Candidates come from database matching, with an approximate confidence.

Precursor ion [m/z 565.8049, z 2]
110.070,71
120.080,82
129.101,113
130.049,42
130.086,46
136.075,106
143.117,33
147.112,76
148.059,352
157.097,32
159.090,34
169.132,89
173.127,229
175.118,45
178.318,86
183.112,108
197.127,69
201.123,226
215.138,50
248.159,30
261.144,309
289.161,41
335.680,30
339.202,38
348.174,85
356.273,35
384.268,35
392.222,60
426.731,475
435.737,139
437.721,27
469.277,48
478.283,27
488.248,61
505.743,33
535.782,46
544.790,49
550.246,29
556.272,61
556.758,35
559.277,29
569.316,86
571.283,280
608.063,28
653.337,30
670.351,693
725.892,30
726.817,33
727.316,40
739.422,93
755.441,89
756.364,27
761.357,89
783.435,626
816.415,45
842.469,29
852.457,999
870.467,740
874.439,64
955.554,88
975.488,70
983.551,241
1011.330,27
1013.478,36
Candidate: RLDADVISIE
Match probability: 99%
PTMs: none | Formula: C48H83N13O18 | Precursor mass error: -2.3 ppm | Explained intensity: 72% | Termini: one end was not made by the enzyme | Order taken from the database: R1-D5
Peak identities: 130.05 (y1-H2O), 148.06 (y1), 173.13 (internal IS-CO), 183.11 (internal IS-H2O), 201.12 (internal IS), 261.14 (y2), 335.68 (b6(2+)), 348.17 (y3), 392.22 (b7(2+)), 426.73 (b8-H2O(2+)), 435.74 (b8(2+)), 571.28 (b5), 670.35 (b6), 755.44 (a7), 783.44 (b7), 842.47 (a8), 852.46 (b8-H2O), 870.47 (b8), 955.55 (a9), 983.55 (b9)

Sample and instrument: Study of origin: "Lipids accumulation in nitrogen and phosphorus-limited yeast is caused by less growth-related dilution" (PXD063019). Organisms in this study: Yarrowia lipolytica and Rhodotorula toruloides. Sample details: strain: IFO0880; material: cells; method: label-free data-dependent acquisition, Orbitrap Fusion Lumos. The digest was prepared with trypsin. Fragmentation used: HCD.